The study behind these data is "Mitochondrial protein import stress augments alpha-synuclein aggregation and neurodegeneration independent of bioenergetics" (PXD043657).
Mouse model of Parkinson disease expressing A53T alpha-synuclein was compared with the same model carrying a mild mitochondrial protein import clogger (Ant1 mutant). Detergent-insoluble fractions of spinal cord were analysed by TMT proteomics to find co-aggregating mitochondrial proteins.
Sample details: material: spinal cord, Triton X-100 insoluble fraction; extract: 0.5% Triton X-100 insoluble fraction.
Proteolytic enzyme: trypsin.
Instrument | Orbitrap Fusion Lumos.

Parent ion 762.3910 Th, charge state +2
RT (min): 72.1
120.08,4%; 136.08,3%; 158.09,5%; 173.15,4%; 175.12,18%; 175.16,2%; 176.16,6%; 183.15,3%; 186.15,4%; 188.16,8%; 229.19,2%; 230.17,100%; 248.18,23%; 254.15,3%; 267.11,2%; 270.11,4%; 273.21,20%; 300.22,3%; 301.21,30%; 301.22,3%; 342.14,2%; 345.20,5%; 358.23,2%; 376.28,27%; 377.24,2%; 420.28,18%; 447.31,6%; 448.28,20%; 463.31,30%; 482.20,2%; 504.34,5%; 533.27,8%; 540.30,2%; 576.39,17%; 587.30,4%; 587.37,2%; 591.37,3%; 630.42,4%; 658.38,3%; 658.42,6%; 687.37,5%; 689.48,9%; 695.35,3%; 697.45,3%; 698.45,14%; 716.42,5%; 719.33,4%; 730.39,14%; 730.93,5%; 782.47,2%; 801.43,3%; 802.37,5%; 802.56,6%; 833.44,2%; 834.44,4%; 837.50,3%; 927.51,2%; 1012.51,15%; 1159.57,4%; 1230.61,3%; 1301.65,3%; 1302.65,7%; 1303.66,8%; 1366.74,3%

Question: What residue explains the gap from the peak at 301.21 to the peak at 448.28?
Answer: The gap amounts to 147.07; the matching residue is phenylalanine (F) at residue mass 147.07.

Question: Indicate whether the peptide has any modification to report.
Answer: Yes. Mods: a TMT 6/10/11-plex tag on the N-terminus and oxidation on M5.

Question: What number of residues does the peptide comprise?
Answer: Residues: 11.

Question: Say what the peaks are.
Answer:
| m/z | ion |
|---|---|
| 120.08 | imm(F) |
| 158.09 | y(1)-NH3 |
| 175.12 | y(1) |
| 230.17 | tag ion |
| 273.21 | a(1) |
| 301.21 | b(1) |
| 420.28 | a(2) |
| 448.28 | b(2) |
| 533.27 | y(4) |
| 630.42 | a(4) |
| 658.42 | b(4) |
| 719.33 | y(6) |
| 730.39 | parent-CH4SO++ |
| 802.37 | y(7)-CH4SO |
| 927.51 | b(7)-CH4SO |
| 1012.51 | y(9)-CH4SO |
| 1159.57 | y(10)-CH4SO |

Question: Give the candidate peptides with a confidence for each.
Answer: (+229.16)-AFPLM(+15.99)GETQER (confidence 99%)
Further peaks fit a co-eluting peptide: (+229.16)-DQNVFVSQK(+229.16), 2+, precursor 761.94. Ions: y(1) 376.28, y(2) 504.34, b(3) 587.30, y(3) 591.37, b(5) 833.44, y(5) 837.50